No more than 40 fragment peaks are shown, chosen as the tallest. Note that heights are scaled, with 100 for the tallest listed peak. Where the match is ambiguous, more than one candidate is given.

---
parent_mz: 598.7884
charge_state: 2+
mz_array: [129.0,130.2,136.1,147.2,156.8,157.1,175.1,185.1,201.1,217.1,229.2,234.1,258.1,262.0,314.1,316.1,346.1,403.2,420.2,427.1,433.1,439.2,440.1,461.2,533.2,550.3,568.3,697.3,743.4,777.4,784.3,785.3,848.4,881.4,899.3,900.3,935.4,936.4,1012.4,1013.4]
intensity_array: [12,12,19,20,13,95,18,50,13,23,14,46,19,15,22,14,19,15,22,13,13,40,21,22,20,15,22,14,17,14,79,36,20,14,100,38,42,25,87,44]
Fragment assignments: 129.0 y1-H2O, 136.1 immonium Y, 147.2 y1, 157.1 a2, 185.1 b2, 258.1 y2-H2O, 439.2 y3, 550.3 y4-H2O, 568.3 y4, 697.3 y5, 784.3 y6, 785.3 y6 M+1, 881.4 y7-H2O, 899.3 y7, 900.3 y7 M+1, 1012.4 y8, 1013.4 y8 M+1
Proposed peptide: ALLDSEEYEK
Match probability: 99%
Mods: none; Theoretical neutral mass: 1195.5608 Da; Matched intensity: 61%; Cleavages seen: 7 of 9; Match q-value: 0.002; Organism: Trichodesmium erythraeum; Precursor neutral mass: 1195.562 Da; Peptide ends: one end was not made by the enzyme

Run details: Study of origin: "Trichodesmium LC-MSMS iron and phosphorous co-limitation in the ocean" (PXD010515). This sample is of Trichodesmium erythraeum IMS101 origin. Sample details: strain: IMS101. Digestion: trypsin. Data acquired on Orbitrap Fusion. Fragment tolerance: 0.5 m/z.